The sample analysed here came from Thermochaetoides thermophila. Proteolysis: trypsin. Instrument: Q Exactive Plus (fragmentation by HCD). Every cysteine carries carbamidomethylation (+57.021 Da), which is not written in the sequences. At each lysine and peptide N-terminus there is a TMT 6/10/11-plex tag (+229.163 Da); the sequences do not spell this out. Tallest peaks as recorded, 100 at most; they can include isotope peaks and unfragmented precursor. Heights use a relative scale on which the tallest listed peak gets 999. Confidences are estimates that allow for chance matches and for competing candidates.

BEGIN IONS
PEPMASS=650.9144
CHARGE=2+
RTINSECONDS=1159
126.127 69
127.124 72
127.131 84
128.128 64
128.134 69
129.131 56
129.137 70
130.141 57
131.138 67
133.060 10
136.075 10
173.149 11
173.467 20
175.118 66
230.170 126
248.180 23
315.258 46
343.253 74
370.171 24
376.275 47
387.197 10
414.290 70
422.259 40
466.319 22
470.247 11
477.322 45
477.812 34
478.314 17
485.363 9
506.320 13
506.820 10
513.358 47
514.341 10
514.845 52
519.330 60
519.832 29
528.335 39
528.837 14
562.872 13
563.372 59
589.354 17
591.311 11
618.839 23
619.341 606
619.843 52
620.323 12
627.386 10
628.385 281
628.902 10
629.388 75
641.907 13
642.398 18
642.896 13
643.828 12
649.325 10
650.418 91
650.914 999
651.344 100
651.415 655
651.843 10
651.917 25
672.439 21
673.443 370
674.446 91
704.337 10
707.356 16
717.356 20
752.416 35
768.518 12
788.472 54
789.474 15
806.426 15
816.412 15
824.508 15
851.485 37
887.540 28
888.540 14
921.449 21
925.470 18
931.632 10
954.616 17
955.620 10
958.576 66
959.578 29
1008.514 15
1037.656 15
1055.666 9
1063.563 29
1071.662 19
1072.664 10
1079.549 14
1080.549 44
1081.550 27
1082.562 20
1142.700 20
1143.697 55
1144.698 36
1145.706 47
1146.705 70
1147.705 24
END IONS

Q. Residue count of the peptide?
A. 8 residues.

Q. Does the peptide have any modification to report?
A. Modifications to report: none.

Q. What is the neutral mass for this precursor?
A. 1299.814 Da, i.e. (m/z − 1.00728) × 2.

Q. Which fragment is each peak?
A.
y1 376.275
y2 477.322
y4 673.443
y5 788.472
y6 887.540
y7 958.576
b1 343.253
b2 414.290
b3 513.358
b4 628.385
b6 824.508
a1 315.258
a3 485.363
precursor-H2O++ 641.907
precursor-NH3++ 642.398
precursor++ 650.914
whole tag 230.170
reporter ion 126.127
reporter ion 127.124
reporter ion 127.131
reporter ion 128.128
reporter ion 128.134
reporter ion 129.131
reporter ion 129.137
reporter ion 130.141
reporter ion 131.138
b4 M+1 629.388
precursor-NH3++ M+1 642.896
precursor++ M+1 651.415
precursor++ M+2 651.917
y4 M+1 674.446
y5 M+1 789.474
y6 M+1 888.540
y7 M+1 959.578

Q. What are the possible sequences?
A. {"IAVDPVTK": "firm, 99%"}